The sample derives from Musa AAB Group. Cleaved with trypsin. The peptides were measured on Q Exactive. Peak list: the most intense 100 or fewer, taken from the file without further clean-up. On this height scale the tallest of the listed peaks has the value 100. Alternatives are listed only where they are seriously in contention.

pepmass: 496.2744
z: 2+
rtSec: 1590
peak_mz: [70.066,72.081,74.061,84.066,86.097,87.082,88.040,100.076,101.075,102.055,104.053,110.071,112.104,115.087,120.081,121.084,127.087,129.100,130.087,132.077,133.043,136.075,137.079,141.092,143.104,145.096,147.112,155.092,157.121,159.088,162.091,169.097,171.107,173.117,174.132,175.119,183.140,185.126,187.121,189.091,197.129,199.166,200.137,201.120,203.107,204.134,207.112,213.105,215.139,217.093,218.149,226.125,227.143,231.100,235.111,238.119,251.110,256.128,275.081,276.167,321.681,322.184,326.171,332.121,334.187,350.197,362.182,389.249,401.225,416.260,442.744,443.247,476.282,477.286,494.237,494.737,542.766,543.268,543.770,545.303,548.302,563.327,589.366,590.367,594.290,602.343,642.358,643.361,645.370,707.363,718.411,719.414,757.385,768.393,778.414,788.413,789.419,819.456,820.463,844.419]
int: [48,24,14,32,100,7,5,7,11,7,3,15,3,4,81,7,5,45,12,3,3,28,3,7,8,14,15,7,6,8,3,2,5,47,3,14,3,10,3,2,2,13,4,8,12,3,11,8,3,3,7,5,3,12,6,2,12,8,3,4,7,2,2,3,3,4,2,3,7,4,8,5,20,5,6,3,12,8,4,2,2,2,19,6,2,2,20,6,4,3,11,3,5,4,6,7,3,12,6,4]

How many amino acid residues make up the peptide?
Residue count: 9.

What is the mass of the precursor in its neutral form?
990.534 Da [(m/z − 1.00728) × 2].

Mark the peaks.
175.119 y1 | 276.167 y2 | 389.249 y3 | 476.282 y4 | 589.366 y5 | 718.411 y6 | 819.456 y7 | 401.225 y7-H2O++ | 256.128 b3-H2O | 145.096 a2 | 443.247 int. ELSL | 74.061 imm. T | 86.097 imm. L/I | 102.055 imm. E | 477.286 y4 M+1 | 590.367 y5 M+1 | 719.414 y6 M+1 | 820.463 y7 M+1

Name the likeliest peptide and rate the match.
* ATTELSLTR, 99%